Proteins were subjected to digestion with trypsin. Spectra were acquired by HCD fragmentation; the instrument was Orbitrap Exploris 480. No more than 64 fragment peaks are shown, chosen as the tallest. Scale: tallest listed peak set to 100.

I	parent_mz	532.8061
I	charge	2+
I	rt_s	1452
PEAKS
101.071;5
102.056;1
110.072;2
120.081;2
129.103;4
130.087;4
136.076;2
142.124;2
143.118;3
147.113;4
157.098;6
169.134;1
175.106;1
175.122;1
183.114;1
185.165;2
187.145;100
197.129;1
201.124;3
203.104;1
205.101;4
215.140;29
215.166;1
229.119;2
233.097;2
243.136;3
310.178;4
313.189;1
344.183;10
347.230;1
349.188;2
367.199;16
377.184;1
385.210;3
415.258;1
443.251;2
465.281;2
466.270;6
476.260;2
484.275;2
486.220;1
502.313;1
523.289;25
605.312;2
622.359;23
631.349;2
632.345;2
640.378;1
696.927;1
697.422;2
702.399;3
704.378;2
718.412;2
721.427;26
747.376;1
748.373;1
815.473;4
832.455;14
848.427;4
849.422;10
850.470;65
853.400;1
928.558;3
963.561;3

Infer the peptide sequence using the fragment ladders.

The neutral mass of the precursor (m/z 532.8061, 2+) is 1063.598 Da.

y ladder, starting at 19.018 for water plus a proton, read from the C-terminus:
y1 147.113: +128.095 = K
y2 310.178: +163.065 = Y
y3 367.199: +57.021 = G
y4 466.270: +99.071 = V
y5 523.289: +57.019 = G
y6 622.359: +99.070 = V
y7 721.427: +99.068 = V
y8 850.470: +129.043 = E
y9 963.561: +113.091 = L/I
Step from the last y ion to MH+: 101.04 = T

b ions, from the N-terminus, starting at a proton (1.007):
b2 215.140: +214.133 = possibly L/I + T (order not shown)
b3 344.183: +129.043 = E
b4 443.251: +99.068 = V

Match = TLEVVGVGYK, mass (calc.) = 1063.591 Da. The steps do not tell L from I, so the letters chosen there are not shown by the ladders.

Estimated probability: 99%
Marked peaks: 102.056 E immonium, 129.103 y1-H2O, 130.087 y1-NH3, 136.076 Y immonium, 147.113 y1, 157.098 int. VG, 187.145 a2, 197.129 b2-H2O, 201.124 int. EV-CO, 215.140 b2, 229.119 int. EV, 243.136 int. LE, 310.178 y2, 313.189 int. VGVG, 344.183 b3, 349.188 y3-H2O, 367.199 y3, 377.184 int. GVGY, 385.210 int. EVVG, 415.258 a4, 443.251 b4, 466.270 y4, 523.289 y5, 622.359 y6, 721.427 y7, 832.455 y8-H2O, 850.470 y8, 963.561 y9